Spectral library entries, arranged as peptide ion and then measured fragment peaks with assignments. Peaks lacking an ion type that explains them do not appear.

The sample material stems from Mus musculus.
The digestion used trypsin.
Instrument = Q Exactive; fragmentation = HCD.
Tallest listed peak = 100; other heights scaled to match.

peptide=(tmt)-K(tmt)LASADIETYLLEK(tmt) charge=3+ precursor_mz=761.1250
[102.056,3] [Imm-E]
[136.076,27] [Imm-Y]
[230.170,38] [cleaved tag]
[265.119,3] [internal TY]
[294.218,2] [b1++]
[350.761,8] [b2++]
[376.275,29] [y1+]
[386.278,3] [b3++]
[429.795,7] [b4++]
[465.314,4] [b5++]
[487.306,2] [y2-H2O+]
[505.318,28] [y2+]
[522.826,100] [b6++]
[579.368,17] [b7++]
[618.402,26] [y3+]
[643.890,27] [b8++]
[685.408,18] [b9-H2O++]
[685.909,19] [b9-H2O++ isotope]
[694.412,15] [b9++]
[700.508,2] [b2+]
[731.484,10] [y4+]
[766.940,2] [b10-H2O++]
[894.549,10] [y5+]
[995.594,2] [y6+]
[1044.645,7] [b6+]
Certainty: 0.99